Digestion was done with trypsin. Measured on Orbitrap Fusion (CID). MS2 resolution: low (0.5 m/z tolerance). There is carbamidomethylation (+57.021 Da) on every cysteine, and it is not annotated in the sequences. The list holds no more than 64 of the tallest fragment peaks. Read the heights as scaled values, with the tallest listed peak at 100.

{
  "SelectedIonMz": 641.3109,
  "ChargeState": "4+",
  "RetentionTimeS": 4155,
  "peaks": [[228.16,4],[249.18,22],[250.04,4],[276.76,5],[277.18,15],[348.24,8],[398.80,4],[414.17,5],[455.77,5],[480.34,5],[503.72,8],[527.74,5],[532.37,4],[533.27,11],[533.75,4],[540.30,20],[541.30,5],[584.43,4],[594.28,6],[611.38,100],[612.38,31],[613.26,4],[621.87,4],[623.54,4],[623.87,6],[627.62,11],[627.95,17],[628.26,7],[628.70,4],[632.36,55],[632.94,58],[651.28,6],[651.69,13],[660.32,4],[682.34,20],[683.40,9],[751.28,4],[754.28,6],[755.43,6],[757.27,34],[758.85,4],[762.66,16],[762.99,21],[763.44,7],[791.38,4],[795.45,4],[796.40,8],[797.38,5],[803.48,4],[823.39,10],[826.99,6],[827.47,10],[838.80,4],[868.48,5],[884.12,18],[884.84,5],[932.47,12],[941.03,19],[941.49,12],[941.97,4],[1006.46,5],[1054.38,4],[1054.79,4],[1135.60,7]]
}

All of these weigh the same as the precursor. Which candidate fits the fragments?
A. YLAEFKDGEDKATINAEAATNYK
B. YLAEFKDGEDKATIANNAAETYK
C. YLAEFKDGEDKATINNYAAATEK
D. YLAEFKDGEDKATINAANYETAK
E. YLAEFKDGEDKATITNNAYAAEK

B - YLAEFKDGEDKATIANNAAETYK.

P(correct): 99%
Interpreted peaks: y4 = 540.30, y5 = 611.38, y6 = 682.34, y7 = 796.40, y7^2+ = 398.80, y8^2+ = 455.77, y21^3+ = 762.99, b2 = 277.18, b3 = 348.24, b14^2+ = 791.38, b15^2+ = 826.99, b16^2+ = 884.12, b17^2+ = 941.03, b17^3+ = 627.95, b18^3+ = 651.69, y5-NH3 = 594.28, a2 = 249.18, y4 isotope = 541.30, y5 isotope = 612.38, y6 isotope = 683.40, y7 isotope = 797.38